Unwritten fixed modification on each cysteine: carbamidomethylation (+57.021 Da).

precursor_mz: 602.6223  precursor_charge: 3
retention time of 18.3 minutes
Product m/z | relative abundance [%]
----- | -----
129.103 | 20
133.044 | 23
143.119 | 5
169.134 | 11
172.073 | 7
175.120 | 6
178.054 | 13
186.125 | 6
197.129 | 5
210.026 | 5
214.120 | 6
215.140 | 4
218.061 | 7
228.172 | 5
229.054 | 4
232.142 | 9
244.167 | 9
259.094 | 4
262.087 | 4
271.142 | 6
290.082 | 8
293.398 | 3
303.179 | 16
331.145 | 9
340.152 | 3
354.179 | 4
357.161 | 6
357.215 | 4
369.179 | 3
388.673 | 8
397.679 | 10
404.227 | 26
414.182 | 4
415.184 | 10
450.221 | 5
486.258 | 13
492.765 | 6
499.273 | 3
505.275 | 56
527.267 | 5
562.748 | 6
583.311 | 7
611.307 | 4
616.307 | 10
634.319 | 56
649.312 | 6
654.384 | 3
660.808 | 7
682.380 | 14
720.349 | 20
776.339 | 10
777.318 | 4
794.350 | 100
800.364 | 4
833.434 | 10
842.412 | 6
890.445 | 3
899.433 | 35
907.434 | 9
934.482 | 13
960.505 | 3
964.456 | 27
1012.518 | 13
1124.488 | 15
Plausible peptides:
1. VKEEPVCGLCETTAGR | very strong
Elemental formula: C73H124N22O27S2
Theoretical neutral mass: 1804.8448 Da
Mass error: +0.2 ppm
Taxon: Kuenenia stuttgartiensis
Neutral mass: 1804.845 Da
Peptide ends: one end was not made by the enzyme
Peak identities: imm(C(cam)) 133.044, int(PV-CO) 169.134, y1 175.120, int(PV) 197.129, int(CG) 218.061, b2 228.172, y2 232.142, int(EE) 259.094, int(CE-CO) 262.087, int(CE) 290.082, y3 303.179, int(CGL) 331.145, int(PVC) 357.161, b3 357.215, y7-H2O^2 388.673, y7^2 397.679, y4 404.227, int(PVCG) 414.182, b8^2 450.221, b4 486.258, y5 505.275, int(PVCGL) 527.267, y10^2 562.748, b5 583.311, y6-H2O 616.307, y6 634.319, a6 654.384, y12^2 660.808, b6 682.380, y7-H2O 776.339, y7-NH3 777.318, y7 794.350, b7 842.412, b8 899.433, y8 907.434, y9 964.456, b9 1012.518, y10 1124.488

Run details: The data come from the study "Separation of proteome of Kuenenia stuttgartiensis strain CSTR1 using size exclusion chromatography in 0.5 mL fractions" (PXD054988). Sample from Candidatus Kuenenia stuttgartensis. Experimental condition: run type: fraction series; strain: CSTR1; material: cell extract; extract: size exclusion fraction F4 (0.5 mL); fraction: F4. Digestion: trypsin. Precursors were fragmented using HCD; instrument: Orbitrap Fusion.